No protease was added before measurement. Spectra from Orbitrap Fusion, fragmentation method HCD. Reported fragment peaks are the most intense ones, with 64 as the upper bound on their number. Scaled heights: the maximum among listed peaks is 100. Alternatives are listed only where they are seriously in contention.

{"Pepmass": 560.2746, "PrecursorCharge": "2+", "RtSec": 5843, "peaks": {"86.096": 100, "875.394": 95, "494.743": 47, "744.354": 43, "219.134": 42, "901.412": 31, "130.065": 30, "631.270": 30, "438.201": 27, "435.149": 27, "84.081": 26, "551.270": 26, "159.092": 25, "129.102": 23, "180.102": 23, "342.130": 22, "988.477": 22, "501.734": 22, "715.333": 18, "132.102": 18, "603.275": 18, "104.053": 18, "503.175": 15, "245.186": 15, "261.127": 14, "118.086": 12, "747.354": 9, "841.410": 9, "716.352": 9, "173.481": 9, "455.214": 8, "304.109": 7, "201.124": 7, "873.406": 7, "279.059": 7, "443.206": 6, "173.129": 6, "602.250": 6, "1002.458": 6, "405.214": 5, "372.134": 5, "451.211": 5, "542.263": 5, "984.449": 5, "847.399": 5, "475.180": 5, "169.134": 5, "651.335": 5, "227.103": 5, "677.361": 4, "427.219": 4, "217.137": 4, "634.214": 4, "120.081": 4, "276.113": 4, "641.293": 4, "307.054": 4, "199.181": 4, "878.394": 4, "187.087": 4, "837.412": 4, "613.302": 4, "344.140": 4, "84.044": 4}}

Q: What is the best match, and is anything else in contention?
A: LM(ox)PEDLWTV [0.99]

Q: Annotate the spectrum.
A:
- 118.086: y1
- 219.134: y2
- 405.214: y3
- 261.127: b2
- 602.250: b5
- 715.333: b6
- 901.412: b7
- 1002.458: b8
- 201.124: y2-H2O
- 744.354: y6-H2O
- 841.410: y7-H2O
- 651.335: b6-CH4SO
- 837.412: b7-CH4SO
- 984.449: b8-H2O
- 551.270: parent-H2O++
- 342.130: PED internal
- 455.214: PEDL internal
- 641.293: PEDLW internal
- 84.044: immonium E-H2O
- 86.096: immonium L/I
- 104.053: immonium M
- 159.092: immonium W

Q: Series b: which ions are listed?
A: b2, b5, b6, b7 and b8.

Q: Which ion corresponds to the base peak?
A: Ion: immonium L/I. m/z: 86.096. Corresponds to the immonium ion of leucine or isoleucine.

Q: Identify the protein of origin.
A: Inositol polyphosphate 5-phosphatase K (INPP5K, Q9BT40), residues 333 to 341.

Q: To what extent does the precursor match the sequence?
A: m/z calculated: 560.2732. Resulting error: +2.5 ppm.